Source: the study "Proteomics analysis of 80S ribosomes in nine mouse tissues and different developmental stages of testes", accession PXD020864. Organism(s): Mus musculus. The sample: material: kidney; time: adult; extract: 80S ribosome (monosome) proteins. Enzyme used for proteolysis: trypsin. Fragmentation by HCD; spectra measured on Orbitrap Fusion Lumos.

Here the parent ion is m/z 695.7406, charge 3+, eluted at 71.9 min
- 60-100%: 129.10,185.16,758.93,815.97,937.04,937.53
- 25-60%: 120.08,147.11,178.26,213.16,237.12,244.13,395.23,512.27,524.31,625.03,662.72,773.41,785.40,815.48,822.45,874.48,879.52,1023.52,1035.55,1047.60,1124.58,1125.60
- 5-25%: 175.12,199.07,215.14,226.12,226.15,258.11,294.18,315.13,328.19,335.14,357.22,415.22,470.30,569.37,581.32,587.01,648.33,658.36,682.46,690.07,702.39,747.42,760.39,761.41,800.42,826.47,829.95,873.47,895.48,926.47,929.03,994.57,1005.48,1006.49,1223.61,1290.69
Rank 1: VLDKILIENPKQWLTFK
Confidence in the match: 0.99
Next best: n/a
Modified residues: none; Calculated mass: 2084.2034 Da; Precursor mass error: -1.6 ppm; Explained intensity: 50%; Bond coverage: 13 of 16; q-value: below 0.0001; Protein match: N-acetyltaurine hydrolase (Pter, Q60866); Residues: 333-349; Measured neutral mass: 2084.200 Da
Annotation: a2 at 185.16, y1-H2O at 129.10, y12²⁺ at 758.93, y15²⁺ at 937.04, y13²⁺ 13C at 815.97, y13²⁺ at 815.48, y16³⁺ at 662.72, imm F at 120.08, y8 at 1047.60, y8²⁺ at 524.31, b2 at 213.16, y6 at 822.45, y3 at 395.23, y1 at 147.11, y14²⁺ at 879.52, y15³⁺ at 625.03, y2 at 294.18, LDKI internal at 470.30, y11²⁺ at 702.39, LDK internal at 357.22, y9²⁺ at 581.32, b6 at 682.46, y10 at 1290.69, b5 at 569.37, b3 at 328.19, p-NH3³⁺ at 690.07